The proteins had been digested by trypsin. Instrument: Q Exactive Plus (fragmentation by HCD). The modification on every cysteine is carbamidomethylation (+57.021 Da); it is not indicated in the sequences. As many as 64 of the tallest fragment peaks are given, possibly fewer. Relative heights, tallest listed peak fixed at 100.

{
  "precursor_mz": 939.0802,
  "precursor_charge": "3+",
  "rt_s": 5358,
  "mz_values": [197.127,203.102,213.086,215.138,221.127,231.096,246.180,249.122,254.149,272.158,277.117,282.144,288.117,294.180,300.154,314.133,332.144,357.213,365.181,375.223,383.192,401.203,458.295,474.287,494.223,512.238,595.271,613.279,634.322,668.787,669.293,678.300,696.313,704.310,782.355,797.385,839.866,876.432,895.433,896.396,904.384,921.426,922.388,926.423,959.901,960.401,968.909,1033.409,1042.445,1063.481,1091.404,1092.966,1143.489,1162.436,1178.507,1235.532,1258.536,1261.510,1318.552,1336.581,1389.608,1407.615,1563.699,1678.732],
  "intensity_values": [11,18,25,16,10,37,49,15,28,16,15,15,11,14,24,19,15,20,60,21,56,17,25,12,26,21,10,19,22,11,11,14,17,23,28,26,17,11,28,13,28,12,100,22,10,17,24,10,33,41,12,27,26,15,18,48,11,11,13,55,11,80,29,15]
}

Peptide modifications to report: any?
Yes, it has deamidation on N17.

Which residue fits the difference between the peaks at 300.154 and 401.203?
The distance between the peaks is 101.049, which fits the residue mass of threonine (T), 101.048.

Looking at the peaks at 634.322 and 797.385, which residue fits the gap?
The residue matching the gap of 163.063 is tyrosine (Y), residue mass 163.063.

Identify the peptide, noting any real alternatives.
EGLTETTFEEDGVATGN(deam)HEYCVEVK
ID confidence: firm
Other possibilities: none

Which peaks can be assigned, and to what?
246.180 is y2, 375.223 is y3, 474.287 is y4, 634.322 is y5, 797.385 is y6, 926.423 is y7, 1063.481 is y8, 1178.507 is y9, 1235.532 is y10, 1336.581 is y11, 668.787 is y11^2, 1407.615 is y12, 704.310 is y12^2, 1563.699 is y14, 782.355 is y14^2, 1678.732 is y15, 839.866 is y15^2, 904.384 is y16^2, 968.909 is y17^2, 1042.445 is y18^2, 1092.966 is y19^2, 1143.489 is y20^2, 1258.536 is y22^2, 300.154 is b3, 401.203 is b4, 357.213 is y3-H2O, 1318.552 is y11-H2O, 1389.608 is y12-H2O, 959.901 is y17-H2O^2, 960.401 is y17-NH3^2, 282.144 is b3-H2O, 383.192 is b4-H2O, 512.238 is b5-H2O, 613.279 is b6-H2O, 272.158 is a3, 197.127 is internal LT-H2O, 203.102 is internal TT, 213.086 is internal TE-H2O, 215.138 is internal LT, 221.127 is internal TF-CO, 231.096 is internal TE, 249.122 is internal TF, 277.117 is internal FE, 314.133 is internal TET-H2O, 332.144 is internal TET, 669.293 is y11^2 isotope

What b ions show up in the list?
b3 and b4.